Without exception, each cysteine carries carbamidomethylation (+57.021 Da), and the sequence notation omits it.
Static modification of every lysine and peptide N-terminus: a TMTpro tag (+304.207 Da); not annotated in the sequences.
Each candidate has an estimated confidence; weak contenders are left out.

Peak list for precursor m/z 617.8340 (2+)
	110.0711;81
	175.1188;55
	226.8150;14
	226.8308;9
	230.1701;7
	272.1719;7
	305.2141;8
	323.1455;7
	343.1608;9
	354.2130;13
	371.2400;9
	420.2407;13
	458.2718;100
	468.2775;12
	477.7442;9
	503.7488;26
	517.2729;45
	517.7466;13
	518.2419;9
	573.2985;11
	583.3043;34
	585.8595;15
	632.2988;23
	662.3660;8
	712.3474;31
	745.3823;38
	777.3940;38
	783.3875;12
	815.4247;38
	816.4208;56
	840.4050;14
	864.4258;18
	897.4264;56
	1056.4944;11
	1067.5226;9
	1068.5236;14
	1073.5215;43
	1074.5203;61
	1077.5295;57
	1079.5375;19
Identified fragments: [(458.2718, "y4"), (175.1188, "y1"), (777.3940, "b4"), (815.4247, "y7"), (864.4258, "b5"), (420.2407, "b1"), (354.2130, "y3-NH3"), (573.2985, "y5"), (371.2400, "y3"), (343.1608, "y6-NH3 2+"), (305.2141, "intact tag"), (662.3660, "b3")]
Match: DLEDSPVR
Chance of being right: 99%
Other candidates: none found
Modified residues: only the fixed ones | Monoisotopic mass: 1233.6526 Da | Mass error: +0.7 ppm | Intensity explained: 31% | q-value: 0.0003 | Residues whose order the peaks leave open: L2-E3, P6-V7

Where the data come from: For digestion, trypsin was used. Recorded on Orbitrap Fusion Lumos.